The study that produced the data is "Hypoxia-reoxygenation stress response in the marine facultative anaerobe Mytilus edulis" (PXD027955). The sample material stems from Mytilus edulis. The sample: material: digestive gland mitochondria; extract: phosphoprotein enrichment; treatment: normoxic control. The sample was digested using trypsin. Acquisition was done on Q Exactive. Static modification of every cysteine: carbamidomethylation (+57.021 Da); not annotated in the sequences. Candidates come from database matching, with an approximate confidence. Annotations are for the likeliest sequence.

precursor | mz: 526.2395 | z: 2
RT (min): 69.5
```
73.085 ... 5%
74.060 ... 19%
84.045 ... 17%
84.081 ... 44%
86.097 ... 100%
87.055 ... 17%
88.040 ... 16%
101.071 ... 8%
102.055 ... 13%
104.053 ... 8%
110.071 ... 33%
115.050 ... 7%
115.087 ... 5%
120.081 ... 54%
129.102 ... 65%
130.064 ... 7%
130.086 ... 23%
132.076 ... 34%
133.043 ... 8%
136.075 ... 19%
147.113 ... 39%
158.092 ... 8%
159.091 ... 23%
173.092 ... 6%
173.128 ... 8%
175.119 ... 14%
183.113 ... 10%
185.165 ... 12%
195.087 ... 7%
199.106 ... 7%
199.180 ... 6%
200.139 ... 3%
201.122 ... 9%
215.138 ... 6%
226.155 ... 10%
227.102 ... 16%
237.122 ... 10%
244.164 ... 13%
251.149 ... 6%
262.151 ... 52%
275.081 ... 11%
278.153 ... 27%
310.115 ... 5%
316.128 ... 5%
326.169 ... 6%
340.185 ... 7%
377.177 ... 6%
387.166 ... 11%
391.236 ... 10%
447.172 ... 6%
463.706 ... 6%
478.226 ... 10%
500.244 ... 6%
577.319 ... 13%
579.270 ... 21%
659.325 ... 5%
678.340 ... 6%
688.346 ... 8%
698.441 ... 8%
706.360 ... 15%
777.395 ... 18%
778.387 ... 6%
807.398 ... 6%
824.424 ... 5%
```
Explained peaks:
Imm-L/I: 86.097
y1-H2O: 129.102
Imm-K-NH3: 84.081
y1: 147.113
y2: 278.153
Imm-W: 159.091
y1-NH3: 130.086
y6: 777.395
a1: 87.055
Imm-E-H2O: 84.045
y5: 706.360
Imm-E: 102.055
y4: 577.319
b2: 275.081
AEW internal: 387.166
y3: 391.236
Imm-C(cam): 133.043
Imm-M: 104.053
y5-H2O: 688.346
Putative peptide: NCAEWLMK
ID confidence: confident, 99%
Close rivals: -
Precursor mass error: +1.7 ppm
Matched intensity: 47%
Precursor neutral mass: 1050.464 Da
Order not fixed by the main ion series: N1-C2
Further peaks fit a co-eluting peptide: VLHGHDFKPELFVTTDSR (4+, m/z 525.27): y1 175.119, y2 262.151, y3 377.177, y4 478.226, y5 579.270, b6 659.325, y6 678.340